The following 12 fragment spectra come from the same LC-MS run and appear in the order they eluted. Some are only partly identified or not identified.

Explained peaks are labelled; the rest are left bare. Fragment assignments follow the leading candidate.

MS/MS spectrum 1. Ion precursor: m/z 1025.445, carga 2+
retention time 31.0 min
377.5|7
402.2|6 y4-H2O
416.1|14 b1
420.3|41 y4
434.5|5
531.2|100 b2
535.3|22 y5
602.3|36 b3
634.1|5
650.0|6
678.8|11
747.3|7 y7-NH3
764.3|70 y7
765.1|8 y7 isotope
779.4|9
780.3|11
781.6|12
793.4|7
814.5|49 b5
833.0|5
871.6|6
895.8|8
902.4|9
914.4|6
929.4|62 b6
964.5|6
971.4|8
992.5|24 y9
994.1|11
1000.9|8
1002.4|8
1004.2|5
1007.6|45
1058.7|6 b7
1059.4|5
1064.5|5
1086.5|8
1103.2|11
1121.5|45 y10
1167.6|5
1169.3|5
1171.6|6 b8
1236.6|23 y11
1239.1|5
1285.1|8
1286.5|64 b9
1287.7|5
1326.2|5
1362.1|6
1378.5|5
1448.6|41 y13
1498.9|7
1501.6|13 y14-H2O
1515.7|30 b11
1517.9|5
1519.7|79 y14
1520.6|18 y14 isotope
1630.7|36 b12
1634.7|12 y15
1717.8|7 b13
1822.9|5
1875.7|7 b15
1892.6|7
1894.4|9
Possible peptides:
* (+229.16)-WDAPDDELDNDN(+0.98)SSAR (confident, 99%)

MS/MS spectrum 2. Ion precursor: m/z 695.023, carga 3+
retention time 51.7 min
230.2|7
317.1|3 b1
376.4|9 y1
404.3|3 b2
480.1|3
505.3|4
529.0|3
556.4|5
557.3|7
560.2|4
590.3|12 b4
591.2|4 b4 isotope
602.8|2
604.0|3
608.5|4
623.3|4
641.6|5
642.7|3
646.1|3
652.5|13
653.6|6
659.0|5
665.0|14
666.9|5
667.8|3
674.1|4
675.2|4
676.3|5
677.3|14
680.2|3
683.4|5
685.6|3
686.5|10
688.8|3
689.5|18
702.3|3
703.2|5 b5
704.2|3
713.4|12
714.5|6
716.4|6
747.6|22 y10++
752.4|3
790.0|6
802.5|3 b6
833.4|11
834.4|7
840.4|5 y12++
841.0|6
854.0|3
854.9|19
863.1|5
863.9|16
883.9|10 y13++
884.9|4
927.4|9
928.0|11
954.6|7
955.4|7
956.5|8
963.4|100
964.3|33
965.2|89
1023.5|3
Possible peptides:
* (+229.16)-SSGEIVYC(+57.02)GQVFEK(+229.16) with a sodium ion in place of a proton (+21.982 Da) (unlocalised) (fairly confident, 90%)

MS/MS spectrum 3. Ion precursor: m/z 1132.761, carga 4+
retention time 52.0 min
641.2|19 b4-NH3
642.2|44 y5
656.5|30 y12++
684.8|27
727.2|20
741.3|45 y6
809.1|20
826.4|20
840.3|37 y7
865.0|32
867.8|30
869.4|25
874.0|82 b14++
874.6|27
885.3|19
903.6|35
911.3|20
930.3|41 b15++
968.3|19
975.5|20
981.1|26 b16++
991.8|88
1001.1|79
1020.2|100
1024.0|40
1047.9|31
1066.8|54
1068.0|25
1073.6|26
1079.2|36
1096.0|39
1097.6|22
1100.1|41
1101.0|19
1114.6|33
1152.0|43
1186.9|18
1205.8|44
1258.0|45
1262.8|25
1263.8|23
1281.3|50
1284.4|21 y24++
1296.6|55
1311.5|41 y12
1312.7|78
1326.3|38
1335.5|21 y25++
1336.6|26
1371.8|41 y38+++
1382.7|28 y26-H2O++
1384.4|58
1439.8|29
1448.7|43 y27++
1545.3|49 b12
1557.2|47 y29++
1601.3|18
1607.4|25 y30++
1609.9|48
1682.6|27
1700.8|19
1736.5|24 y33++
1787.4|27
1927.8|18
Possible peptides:
* (+229.16)-GQDQNFHGDSTESNITNGDC(+57.02)VEADGTSEPSSSLVVPEQLR, carrying a sodium ion in place of a proton (+21.982 Da) at an undetermined site (tentative, 40%)

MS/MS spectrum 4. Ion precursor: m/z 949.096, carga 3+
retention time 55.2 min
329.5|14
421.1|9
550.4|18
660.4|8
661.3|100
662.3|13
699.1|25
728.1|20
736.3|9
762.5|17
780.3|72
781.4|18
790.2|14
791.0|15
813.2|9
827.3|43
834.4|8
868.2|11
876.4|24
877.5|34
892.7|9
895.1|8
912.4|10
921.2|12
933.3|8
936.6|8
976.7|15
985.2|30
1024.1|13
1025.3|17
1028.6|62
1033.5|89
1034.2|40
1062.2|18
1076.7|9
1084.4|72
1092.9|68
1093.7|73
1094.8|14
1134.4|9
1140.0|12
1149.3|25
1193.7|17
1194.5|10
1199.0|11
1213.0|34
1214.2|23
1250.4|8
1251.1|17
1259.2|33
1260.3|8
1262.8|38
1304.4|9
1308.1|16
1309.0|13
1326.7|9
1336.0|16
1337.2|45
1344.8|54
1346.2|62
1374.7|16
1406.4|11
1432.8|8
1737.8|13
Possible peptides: unassigned

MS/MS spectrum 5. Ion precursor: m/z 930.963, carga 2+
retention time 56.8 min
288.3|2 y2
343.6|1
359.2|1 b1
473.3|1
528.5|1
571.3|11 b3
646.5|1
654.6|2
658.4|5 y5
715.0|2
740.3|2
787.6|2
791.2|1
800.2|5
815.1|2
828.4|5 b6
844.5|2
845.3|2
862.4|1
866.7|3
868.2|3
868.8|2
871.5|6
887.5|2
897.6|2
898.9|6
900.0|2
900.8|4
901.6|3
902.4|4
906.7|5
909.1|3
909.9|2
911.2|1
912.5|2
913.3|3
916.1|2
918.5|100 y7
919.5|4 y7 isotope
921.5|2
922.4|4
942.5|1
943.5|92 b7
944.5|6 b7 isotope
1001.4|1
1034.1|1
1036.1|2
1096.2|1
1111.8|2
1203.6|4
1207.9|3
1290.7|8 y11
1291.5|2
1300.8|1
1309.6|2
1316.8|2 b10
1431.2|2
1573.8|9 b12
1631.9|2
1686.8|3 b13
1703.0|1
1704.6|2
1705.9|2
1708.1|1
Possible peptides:
* (+229.16)-ED(-18.01)DSGLDPYIQELR (tentative, 40%)
* (+229.16)-EDD(-18.01)SGLDPYIQELR (tentative, 40%)

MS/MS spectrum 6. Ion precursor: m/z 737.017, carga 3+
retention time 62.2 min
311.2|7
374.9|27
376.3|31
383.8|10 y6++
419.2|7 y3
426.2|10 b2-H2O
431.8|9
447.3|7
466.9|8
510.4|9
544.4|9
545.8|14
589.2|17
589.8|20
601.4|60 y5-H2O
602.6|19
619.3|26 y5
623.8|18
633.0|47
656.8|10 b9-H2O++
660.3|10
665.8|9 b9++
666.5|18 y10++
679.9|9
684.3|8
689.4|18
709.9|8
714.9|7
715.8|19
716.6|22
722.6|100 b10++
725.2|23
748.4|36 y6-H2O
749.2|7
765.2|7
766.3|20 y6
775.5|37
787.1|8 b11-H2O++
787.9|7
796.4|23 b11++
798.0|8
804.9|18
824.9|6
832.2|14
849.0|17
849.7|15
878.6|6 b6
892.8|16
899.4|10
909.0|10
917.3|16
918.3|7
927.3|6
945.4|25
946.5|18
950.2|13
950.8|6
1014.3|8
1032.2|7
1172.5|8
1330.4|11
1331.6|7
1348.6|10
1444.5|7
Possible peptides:
* (+229.16)-LTTADFC(+57.02)EYLFQ(+0.98)AEDR (tentative, 50%)

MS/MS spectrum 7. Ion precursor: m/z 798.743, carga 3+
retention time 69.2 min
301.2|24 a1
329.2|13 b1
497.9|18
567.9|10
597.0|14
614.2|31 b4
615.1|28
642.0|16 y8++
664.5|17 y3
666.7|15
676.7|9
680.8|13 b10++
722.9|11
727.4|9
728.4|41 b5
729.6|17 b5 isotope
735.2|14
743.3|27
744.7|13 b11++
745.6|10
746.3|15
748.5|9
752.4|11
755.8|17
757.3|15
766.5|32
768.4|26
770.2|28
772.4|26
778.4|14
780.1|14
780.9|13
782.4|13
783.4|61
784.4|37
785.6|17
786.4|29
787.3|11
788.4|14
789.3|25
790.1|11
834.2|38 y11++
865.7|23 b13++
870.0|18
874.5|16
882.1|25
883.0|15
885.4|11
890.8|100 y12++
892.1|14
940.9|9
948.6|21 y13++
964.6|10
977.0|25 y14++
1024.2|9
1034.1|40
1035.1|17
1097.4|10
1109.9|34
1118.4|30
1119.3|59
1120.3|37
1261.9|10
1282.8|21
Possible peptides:
* (+229.16)-VIGDNPWTPEQLEQC(+57.02)K(+229.16) with a sodium ion in place of a proton (+21.982 Da); the site is not settled (fairly confident, 90%)

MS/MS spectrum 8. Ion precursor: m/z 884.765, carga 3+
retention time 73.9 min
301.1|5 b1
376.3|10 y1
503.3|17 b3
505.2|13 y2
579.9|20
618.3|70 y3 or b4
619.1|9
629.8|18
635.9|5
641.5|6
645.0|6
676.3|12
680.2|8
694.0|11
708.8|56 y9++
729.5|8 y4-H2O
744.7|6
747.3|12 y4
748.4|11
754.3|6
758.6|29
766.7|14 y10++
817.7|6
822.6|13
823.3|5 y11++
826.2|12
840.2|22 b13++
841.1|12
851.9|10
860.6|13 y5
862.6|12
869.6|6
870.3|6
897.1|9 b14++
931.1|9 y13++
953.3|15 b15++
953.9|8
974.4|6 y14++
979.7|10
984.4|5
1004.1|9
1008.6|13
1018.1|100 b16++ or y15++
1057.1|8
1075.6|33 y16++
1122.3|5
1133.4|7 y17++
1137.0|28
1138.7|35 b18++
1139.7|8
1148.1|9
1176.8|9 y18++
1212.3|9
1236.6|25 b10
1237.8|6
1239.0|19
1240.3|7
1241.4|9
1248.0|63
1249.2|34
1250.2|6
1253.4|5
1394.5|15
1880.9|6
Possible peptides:
* (+229.16)-ASDDSSSELDEEYLIELEK(+229.16) with a sodium ion in place of a proton (+21.982 Da); the site is not settled (fairly confident, 90%)

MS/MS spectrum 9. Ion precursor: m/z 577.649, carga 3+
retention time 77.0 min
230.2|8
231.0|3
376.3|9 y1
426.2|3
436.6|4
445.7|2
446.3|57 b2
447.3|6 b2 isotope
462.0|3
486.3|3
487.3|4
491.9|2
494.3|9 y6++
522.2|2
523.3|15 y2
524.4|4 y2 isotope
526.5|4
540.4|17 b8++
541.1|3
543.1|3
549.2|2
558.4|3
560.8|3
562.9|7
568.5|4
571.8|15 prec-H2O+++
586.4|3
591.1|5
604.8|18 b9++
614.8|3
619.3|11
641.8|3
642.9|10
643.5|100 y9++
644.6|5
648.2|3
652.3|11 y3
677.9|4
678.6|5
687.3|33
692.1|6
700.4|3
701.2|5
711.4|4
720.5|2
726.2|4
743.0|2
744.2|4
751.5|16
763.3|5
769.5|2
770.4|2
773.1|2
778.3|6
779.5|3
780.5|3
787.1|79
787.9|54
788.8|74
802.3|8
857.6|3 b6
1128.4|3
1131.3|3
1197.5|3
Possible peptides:
* (+229.16)-TDIANLAEEFK(+229.16) + a sodium ion in place of a proton (+21.982 Da) (site open) (fairly confident, 90%)

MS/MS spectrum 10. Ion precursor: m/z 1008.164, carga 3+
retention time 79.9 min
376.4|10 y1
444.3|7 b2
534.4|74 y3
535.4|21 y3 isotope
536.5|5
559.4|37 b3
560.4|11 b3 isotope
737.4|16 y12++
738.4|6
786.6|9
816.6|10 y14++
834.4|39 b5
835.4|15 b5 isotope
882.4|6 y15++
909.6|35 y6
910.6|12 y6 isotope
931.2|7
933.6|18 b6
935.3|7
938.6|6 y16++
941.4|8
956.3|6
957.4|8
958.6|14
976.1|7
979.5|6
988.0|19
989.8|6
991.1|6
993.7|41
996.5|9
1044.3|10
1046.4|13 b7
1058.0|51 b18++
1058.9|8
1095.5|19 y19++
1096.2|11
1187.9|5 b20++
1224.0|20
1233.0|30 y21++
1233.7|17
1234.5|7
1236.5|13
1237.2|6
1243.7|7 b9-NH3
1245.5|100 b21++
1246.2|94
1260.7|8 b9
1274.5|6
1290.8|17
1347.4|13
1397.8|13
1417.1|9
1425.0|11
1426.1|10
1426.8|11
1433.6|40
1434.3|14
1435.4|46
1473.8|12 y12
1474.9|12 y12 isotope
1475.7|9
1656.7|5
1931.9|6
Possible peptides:
* (+229.16)-TIDC(+57.02)DVITLMGTPSGTAEPYDGTK(+229.16) with a sodium ion in place of a proton (+21.982 Da) (unlocalised) (fairly confident, 90%)

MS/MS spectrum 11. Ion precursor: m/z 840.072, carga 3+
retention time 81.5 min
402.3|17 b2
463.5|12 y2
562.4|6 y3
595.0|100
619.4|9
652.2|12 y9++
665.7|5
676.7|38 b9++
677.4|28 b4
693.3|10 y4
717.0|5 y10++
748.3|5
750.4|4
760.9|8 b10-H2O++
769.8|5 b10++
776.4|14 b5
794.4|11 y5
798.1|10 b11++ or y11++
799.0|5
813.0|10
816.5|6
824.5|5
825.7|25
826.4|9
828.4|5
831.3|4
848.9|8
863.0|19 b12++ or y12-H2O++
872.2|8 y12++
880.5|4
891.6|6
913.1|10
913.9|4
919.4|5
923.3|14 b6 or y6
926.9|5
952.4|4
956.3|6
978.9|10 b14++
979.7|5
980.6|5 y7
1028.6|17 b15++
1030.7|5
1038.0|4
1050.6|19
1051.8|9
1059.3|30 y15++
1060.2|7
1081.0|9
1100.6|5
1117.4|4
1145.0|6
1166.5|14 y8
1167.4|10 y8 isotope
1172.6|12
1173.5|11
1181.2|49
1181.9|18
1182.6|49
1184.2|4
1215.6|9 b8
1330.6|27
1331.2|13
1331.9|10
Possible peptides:
* (+229.16)-GDQFVFYEDWGETMVSK(+229.16) plus a sodium ion in place of a proton (+21.982 Da), site not determined (fairly confident, 90%)

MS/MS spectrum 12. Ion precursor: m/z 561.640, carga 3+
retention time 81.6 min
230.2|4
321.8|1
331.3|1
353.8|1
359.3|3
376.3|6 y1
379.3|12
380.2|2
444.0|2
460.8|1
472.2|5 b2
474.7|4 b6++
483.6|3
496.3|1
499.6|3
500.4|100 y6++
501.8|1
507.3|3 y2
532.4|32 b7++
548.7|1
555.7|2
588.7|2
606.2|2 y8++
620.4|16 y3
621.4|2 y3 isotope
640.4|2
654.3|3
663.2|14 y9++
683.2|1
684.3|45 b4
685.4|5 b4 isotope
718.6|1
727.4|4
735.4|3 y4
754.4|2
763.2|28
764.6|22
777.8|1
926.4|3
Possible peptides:
* (+229.16)-ELPDLEDLMK(+229.16), carrying a sodium ion in place of a proton (+21.982 Da) at an undetermined site (fairly confident, 90%)

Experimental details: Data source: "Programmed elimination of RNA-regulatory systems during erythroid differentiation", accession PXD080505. The study's record names Homo sapiens and Mus musculus. Sample details: material: sorted blood reticulocytes; method: TMT multiplexed, SPS-MS3 with FAIMS; fraction: BPRP fraction 04. Enzyme used for proteolysis: trypsin. Dissociation method: CID. Fragments were measured at unit resolution, so match them within 0.5 m/z.